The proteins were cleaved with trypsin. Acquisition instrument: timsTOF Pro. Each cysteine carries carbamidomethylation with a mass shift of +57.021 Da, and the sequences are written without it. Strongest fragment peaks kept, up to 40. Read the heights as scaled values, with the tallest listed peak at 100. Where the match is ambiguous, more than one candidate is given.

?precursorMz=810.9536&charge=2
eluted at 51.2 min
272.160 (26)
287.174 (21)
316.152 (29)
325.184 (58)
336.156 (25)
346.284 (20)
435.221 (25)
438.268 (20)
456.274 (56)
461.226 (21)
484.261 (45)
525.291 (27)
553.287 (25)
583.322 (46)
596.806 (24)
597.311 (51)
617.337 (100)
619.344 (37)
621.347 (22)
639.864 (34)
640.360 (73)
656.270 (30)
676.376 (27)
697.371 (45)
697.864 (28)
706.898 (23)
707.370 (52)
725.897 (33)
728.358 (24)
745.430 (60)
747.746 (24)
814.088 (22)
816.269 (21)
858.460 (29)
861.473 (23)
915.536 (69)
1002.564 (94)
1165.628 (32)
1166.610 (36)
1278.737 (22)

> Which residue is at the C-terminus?
Arginine, i.e. R.

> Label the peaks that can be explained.
b3	272.16
b4-H2O	325.18
int(ALYS)	435.22
b5-H2O	438.27
b5	456.27
y10^2+	583.32
y5	617.34
b6	619.34
y11^2+	639.86
y13^2+	725.90
y6	745.43
b9-H2O	858.46
y8	915.54
y9	1002.56
y10	1165.63
y11	1278.74

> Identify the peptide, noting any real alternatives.
GITALYSGLKPTMIR
How sure: confident

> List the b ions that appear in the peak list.
b3, b5 and b6.

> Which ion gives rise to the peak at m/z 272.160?
What appears at m/z 272.160 is b3, namely the first 3 residues (GIT), charge 1+.

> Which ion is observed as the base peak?
The m/z 617.337 peak is y5, meaning the last 5 residues (PTMIR), charge 1+.

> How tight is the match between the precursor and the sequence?
Using the theoretical m/z of 810.9607, one obtains an error of -8.8 ppm.